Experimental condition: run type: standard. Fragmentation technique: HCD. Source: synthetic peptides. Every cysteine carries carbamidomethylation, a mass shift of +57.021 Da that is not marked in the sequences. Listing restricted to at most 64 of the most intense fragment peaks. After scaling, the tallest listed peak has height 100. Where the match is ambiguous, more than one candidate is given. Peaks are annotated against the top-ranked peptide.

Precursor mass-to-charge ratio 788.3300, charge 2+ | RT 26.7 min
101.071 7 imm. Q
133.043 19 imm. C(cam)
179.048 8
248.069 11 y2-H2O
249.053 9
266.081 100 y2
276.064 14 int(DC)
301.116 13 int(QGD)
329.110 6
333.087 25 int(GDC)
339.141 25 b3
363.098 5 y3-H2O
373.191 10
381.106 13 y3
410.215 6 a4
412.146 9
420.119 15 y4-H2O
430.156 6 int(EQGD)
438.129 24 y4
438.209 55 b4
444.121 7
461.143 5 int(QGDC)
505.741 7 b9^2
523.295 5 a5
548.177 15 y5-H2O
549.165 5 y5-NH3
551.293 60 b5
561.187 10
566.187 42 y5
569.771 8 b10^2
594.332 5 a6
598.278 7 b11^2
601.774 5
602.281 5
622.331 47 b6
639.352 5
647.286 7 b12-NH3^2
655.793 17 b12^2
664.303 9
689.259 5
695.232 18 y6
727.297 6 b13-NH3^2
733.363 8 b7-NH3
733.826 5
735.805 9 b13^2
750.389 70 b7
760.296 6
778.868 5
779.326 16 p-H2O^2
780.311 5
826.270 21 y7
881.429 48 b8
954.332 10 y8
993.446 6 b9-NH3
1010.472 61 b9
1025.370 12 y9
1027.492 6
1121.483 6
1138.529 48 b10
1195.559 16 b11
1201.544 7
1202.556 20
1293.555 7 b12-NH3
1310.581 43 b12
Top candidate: SNHVLAQMEQGDCS
Confidence in the match: 0.99
Modified residues: only the fixed ones; Formula: C61H98N20O25S2; Precursor error: +0.1 ppm; Matched intensity: 87%; Bonds covered: 11 of 13; Observed mass: 1574.645 Da; Order not fixed by the main ion series: S1-H3